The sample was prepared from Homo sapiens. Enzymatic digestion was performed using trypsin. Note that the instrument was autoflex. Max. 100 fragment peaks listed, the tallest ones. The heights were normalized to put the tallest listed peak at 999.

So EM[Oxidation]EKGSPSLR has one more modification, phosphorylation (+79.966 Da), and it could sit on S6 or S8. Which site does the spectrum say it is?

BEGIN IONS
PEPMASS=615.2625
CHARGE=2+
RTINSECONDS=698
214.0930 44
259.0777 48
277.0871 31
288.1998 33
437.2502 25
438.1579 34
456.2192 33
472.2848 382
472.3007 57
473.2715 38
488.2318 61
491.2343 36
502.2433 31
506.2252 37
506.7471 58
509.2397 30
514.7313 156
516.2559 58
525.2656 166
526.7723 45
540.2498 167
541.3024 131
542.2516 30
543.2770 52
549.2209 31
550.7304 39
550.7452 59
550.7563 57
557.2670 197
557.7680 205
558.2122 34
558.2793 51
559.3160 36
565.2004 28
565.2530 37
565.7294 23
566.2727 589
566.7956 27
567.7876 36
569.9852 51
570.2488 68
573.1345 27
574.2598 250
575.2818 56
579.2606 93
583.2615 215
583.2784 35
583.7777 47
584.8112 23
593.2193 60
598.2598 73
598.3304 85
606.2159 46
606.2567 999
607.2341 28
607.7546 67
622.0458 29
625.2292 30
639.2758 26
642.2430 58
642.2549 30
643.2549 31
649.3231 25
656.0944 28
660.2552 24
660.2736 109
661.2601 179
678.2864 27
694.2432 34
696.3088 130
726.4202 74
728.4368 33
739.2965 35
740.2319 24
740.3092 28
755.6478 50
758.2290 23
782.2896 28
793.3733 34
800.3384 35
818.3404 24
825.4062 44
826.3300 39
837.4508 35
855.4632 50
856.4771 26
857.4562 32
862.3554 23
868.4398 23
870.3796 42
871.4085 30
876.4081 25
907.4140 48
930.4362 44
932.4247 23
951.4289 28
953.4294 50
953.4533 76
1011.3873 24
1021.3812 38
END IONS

S6 is the modified position, so the peptide reads EM[Oxidation]EKGS[Phospho]PSLR. With the modification on S6 there is a fit to y4 at 472.2848 and b6 at 758.2290; with it on S8 there is not.

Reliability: confident
Peak labels: p-H2O 2+ 606.2567, p-H3PO4 2+ 566.2727, y4 472.2848, p-CH4SO 2+ 583.2615, y5-H3PO4 541.3024, y6 696.3088, b6-H3PO4 660.2736, y6-H3PO4 598.3304, y8 953.4533, y7-H3PO4 726.4202, y9 2+ 550.7452, y8-H3PO4 855.4632, b2-H2O 259.0777, b6-CH4SO 694.2432, y2 288.1998, b2 277.0871, y6-H2O 678.2864, y5 639.2758, b6-H2O 740.2319, b6 758.2290